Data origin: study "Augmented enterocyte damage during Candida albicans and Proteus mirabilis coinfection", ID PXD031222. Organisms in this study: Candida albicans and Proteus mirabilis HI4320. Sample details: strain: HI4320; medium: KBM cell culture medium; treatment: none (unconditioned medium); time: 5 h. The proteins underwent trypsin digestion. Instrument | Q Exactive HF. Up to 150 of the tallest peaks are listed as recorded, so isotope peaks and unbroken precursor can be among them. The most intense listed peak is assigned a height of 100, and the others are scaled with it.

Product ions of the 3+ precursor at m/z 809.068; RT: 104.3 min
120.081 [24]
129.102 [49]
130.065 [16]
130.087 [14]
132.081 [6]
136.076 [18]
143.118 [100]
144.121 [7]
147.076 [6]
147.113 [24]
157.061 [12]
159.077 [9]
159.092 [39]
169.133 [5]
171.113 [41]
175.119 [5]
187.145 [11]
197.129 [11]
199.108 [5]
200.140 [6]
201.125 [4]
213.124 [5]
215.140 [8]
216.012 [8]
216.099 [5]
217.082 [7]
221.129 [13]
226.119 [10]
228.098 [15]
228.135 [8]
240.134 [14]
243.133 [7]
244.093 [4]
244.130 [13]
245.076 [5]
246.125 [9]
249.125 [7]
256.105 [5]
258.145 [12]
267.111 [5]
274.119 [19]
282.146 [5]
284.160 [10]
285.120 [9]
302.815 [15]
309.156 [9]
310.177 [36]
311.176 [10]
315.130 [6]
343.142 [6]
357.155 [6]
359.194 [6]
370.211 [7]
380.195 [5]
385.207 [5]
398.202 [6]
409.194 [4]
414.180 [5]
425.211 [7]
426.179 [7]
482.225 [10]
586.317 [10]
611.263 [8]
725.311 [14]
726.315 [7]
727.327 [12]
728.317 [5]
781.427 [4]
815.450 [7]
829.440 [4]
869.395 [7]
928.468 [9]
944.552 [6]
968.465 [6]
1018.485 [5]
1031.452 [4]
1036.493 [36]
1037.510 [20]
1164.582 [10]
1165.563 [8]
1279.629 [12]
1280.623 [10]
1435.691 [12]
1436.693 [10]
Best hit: GLSSASWSTLGVDKPTINEGDYK
Match probability: 0.99
Molecular formula: C106H165N27O38; Monoisotopic mass: 2424.1809 Da; Matched intensity: 64%; Bond coverage: 12 of 22; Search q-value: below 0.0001; Precursor neutral mass: 2424.182 Da; Order taken from the database: G1-L2, S4-L10, G11-V12, P15-I17
Peak assignments: 143.12 -> a(2); 129.10 -> y(1)-H2O; 171.11 -> b(2); 159.09 -> immonium W; 310.18 -> y(2); 1036.49 -> y(9); 147.11 -> y(1); 274.12 -> SW internal; 136.08 -> immonium Y; 725.31 -> y(6); 130.09 -> y(1)-NH3; 240.13 -> b(3)-H2O; 244.13 -> DK internal; 1435.69 -> y(13); 258.15 -> b(3); 1279.63 -> y(11); 197.13 -> TL-H2O internal; 187.15 -> TL-CO internal; 1436.69 -> y(13) M+1; 1280.62 -> y(11) M+1; 482.23 -> y(4); 1164.58 -> y(10); 159.08 -> SA internal; 246.13 -> SW-CO internal; 611.26 -> y(5); 228.14 -> IN internal; 215.14 -> TL internal; 726.32 -> y(6) M+1; 425.21 -> y(3); 144.12 -> a(2) M+1; 147.08 -> y(2)-NH3++; 359.19 -> LSSA internal; 200.14 -> IN-CO internal; 398.20 -> b(5)-H2O; 199.11 -> PT internal; 385.21 -> LGVD internal; 1018.49 -> y(9)-H2O; 216.10 -> NE-CO internal; 244.09 -> NE internal; 201.13 -> LS internal